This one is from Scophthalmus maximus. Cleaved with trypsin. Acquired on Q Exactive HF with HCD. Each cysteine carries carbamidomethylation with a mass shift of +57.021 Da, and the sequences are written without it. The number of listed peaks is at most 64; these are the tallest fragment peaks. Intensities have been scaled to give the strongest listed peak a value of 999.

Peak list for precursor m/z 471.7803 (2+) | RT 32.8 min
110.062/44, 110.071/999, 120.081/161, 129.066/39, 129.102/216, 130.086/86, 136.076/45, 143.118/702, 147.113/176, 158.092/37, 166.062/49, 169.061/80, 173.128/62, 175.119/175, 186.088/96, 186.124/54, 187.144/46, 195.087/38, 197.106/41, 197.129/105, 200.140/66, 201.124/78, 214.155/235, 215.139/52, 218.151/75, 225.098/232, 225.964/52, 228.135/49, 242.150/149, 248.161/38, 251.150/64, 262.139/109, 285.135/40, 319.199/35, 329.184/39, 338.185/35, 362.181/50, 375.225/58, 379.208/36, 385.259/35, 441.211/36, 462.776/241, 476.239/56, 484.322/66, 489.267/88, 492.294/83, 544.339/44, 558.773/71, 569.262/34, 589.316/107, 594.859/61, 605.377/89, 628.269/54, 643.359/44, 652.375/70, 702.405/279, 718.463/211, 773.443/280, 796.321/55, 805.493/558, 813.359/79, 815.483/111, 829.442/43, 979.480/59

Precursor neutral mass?
Mass (neutral) 941.546 Da, computed as (m/z − 1.00728) × 2.

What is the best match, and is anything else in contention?
HSLILGFR
Reliability: firm

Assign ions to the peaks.
110.071 is imm(H) | 120.081 is imm(F) | 158.092 is y1-NH3 | 175.119 is y1 | 197.106 is a2 | 225.098 is b2 | 338.185 is b3 | 362.181 is y3-NH3 | 379.208 is y3 | 462.776 is p-H2O(2+) | 492.294 is y4 | 605.377 is y5 | 718.463 is y6 | 805.493 is y7